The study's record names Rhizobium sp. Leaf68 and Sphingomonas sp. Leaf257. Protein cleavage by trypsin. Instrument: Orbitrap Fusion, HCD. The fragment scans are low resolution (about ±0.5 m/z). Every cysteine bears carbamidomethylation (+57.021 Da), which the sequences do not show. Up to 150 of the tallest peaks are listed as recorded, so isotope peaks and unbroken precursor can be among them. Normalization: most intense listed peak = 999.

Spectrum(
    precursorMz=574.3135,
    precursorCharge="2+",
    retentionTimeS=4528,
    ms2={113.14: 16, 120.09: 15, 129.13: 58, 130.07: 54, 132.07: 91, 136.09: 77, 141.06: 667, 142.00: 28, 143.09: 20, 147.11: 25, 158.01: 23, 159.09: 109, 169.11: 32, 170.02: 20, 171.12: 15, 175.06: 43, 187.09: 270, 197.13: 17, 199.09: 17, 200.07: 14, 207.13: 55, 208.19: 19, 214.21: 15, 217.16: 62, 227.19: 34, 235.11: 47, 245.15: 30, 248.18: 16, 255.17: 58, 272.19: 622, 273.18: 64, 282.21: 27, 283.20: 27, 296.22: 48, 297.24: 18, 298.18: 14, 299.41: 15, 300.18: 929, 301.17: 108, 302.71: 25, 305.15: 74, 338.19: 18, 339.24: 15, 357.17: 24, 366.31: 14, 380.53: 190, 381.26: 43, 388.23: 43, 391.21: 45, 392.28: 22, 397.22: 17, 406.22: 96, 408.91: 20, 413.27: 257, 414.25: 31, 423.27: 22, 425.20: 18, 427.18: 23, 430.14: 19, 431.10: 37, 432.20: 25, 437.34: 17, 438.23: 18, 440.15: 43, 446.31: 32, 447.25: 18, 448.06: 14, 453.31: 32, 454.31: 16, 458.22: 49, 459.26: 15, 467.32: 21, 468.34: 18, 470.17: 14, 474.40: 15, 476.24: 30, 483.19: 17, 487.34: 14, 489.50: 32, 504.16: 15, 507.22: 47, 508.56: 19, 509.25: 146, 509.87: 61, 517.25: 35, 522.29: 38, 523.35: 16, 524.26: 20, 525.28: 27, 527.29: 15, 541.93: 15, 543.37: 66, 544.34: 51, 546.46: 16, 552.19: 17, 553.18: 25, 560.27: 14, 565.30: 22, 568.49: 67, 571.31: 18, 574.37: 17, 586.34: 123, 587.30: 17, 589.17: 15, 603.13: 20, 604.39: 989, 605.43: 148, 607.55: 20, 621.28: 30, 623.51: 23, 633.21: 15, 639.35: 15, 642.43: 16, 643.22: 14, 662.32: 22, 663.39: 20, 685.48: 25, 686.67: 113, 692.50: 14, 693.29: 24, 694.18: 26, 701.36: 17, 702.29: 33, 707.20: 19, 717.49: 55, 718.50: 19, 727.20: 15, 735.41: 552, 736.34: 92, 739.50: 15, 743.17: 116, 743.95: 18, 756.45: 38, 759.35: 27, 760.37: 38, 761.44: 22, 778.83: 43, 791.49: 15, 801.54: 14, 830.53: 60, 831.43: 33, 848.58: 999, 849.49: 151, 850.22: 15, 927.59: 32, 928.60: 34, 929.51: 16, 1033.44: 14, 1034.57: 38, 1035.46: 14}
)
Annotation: 147.11 is y1 +K, 305.15 is y3 +GT, 406.22 is y4 +T, 507.22 is y5 +T, 604.39 is y6 +P, 735.41 is y7 +M, 848.58 is y8 +L, 1034.57 is y9 +W, 300.18 is b2 +LW, 413.27 is b3 +L, 544.34 is b4 +M, 129.13 is y1-H2O, 388.23 is y4-H2O, 586.34 is y6-H2O, 830.53 is y8-H2O, 282.21 is b2-H2O, 272.19 is a2, 509.25 is y9-H2O^2 or y9-NH3^2, 159.09 is imm. W, 414.25 is b3+i, 605.43 is y6+i, 736.34 is y7+i, 849.49 is y8+i, 1035.46 is y9+i
Peptide: LWLMPTTGTK, confident, 99%
Modified residues: none
Theoretical neutral mass: 1146.6107 Da
Precursor error: +1.5 ppm
Backbone bonds with an ion: 8 of 9
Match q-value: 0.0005
Order not shown by the fragments: G8-T9